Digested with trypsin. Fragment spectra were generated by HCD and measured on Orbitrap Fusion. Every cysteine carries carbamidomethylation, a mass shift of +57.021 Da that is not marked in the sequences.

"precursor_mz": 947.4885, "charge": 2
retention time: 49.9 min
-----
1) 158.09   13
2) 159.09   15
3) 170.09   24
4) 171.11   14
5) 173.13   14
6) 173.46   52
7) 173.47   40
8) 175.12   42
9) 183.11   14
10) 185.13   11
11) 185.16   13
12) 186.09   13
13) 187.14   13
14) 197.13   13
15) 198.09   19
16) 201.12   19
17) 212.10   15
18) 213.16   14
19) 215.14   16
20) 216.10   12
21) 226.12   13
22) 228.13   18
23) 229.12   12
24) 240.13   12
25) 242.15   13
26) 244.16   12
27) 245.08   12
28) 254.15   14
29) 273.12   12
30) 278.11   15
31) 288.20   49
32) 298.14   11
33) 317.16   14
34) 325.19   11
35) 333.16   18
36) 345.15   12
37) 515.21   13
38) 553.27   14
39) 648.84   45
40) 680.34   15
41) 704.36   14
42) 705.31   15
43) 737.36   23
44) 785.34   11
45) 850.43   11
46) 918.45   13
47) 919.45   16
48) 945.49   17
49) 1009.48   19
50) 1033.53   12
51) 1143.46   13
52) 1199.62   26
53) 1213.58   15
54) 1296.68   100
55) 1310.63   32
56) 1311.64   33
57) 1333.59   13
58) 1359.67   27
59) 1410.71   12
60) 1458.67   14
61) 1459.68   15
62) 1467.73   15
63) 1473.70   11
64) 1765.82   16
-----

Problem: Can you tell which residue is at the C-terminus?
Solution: Arginine, R.

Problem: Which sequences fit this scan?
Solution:
- GIGAGAGNPPALVDETADIR | 99%

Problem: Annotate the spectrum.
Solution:
ion	m/z
y1-NH3	158.09
b2	171.11
y1	175.12
internal GAG	186.09
b3	228.13
internal IGA	242.15
y2	288.20
y12++	648.84
y6	704.36
y8	918.45
y11	1199.62
y12	1296.68
y13	1410.71
y14	1467.73

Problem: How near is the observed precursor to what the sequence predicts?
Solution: The error is +1.7 ppm relative to the theoretical m/z of 947.4869.

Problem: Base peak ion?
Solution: m/z 1296.68 is due to y12, that is, the last 12 residues (PPALVDETADIR), charge 1+.